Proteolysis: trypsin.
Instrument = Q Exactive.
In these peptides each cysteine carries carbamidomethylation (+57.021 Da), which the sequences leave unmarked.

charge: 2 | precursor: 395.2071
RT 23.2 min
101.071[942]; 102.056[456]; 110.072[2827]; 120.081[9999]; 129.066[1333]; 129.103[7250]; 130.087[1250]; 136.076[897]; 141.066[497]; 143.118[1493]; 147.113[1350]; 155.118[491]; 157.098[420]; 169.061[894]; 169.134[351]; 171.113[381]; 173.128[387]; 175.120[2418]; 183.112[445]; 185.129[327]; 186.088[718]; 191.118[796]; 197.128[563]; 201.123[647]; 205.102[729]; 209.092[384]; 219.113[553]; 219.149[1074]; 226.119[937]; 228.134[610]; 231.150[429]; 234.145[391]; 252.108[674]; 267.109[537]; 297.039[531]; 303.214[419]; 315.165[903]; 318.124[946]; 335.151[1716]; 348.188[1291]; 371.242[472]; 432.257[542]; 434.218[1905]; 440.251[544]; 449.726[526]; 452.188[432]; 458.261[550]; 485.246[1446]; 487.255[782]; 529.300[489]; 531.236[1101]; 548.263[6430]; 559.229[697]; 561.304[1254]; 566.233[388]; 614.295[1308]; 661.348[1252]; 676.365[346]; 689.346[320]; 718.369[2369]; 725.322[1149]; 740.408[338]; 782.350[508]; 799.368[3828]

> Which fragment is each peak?
y1 at 175.120 | y2 at 335.151 | y3 at 434.218 | y4 at 548.263 | y5 at 661.348 | y6 at 718.369 | b2 at 129.066 | y2-NH3 at 318.124 | y4-NH3 at 531.236 | a2 at 101.071

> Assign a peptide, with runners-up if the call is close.
AGLNVCR
Confidence in the match: 99%
Could also be: nothing close
Probable co-eluting peptide: TDKIAFVGQEHNSK, 4+, precursor 394.21. Ions: y1 at 147.113 | y2 at 234.145 | y3 at 348.188 | b4 at 458.261 | y4 at 485.246 | b5 at 529.300 | y5 at 614.295 | b6 at 676.365 | y7 at 799.368